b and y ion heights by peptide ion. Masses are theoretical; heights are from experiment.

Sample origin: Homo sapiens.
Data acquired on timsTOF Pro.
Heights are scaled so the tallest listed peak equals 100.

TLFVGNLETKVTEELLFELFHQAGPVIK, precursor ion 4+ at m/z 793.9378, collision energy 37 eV
215.139 55 b2
362.207 70 b3
456.318 68 y4
513.340 38 y5
584.377 47 y6
619.848 66 y11++
712.435 60 y7
849.494 55 y8
870.988 45 y15++
894.493 100 b16++
986.033 53 y17++
996.562 53 y9
1032.549 41 b18++
1099.615 75 y19++
1109.647 53 y10
1238.689 33 y11
1611.926 6 y14

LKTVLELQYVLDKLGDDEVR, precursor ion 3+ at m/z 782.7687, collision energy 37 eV
403.230 61 y3
442.302 25 b4
518.257 64 y4
580.301 43 y10++
629.836 48 y11++
684.429 62 b6
690.305 32 y6
772.458 74 b13++
775.396 54 y13++
803.389 61 y7
831.938 59 y14++
896.460 54 y15++
925.572 64 b8
931.484 14 y8
953.002 100 y16++
1002.536 53 y17++
1046.511 31 y9
1053.060 25 y18++
1088.635 14 b9
1159.595 51 y10

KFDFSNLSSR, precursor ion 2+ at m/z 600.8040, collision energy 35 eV
276.171 73 b2
391.198 67 b3
462.267 72 y4
576.310 87 y5
663.342 56 y6
739.341 67 b6
810.410 100 y7
925.437 76 y8
1072.506 81 y9

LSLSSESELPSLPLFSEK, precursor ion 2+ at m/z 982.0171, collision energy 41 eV
363.187 78 y3
510.256 75 y4
617.314 38 b6
623.340 42 y5
720.393 9 y6
833.389 60 b8
833.477 83 y7
946.473 40 b9
1017.562 68 y9
1130.646 50 y10
1243.642 38 b12
1346.720 100 y12
1600.847 19 b15